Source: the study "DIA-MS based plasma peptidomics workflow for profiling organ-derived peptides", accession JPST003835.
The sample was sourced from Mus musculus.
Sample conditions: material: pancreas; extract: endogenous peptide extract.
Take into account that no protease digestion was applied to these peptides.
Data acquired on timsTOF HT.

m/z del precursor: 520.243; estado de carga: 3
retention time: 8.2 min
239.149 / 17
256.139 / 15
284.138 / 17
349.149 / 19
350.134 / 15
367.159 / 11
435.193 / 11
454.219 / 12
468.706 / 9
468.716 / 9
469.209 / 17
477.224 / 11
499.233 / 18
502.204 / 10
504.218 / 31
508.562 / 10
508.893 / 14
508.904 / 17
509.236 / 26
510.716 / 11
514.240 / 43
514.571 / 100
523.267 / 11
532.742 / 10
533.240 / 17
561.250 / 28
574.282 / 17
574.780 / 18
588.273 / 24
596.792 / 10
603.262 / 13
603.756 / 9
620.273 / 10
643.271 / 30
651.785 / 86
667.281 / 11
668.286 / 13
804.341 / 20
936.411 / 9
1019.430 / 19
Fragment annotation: 514.571 precursor-NH3 3+ | 651.785 y10 2+ | 514.240 precursor-H2O 3+ | 504.218 y4 | 643.271 y10-NH3 2+ | 588.273 b9-NH3 2+ | 804.341 y6 | 349.149 y3-H2O | 1019.430 y8 | 239.149 b2-H2O | 284.138 internal PW | 350.134 y3-NH3 | 603.262 y9 2+ | 523.267 b4-NH3 | 667.281 y5 | 367.159 y3 | 596.792 b9 2+
Likeliest peptide: QKPWSQHYHQGY
Confidence in the match: 0.99
Intensity explained: 60% | Cleavages seen: 7 of 11 | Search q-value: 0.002 | Order not fixed by the main ion series: Q1-K2, S5-Q6, Q10-Y12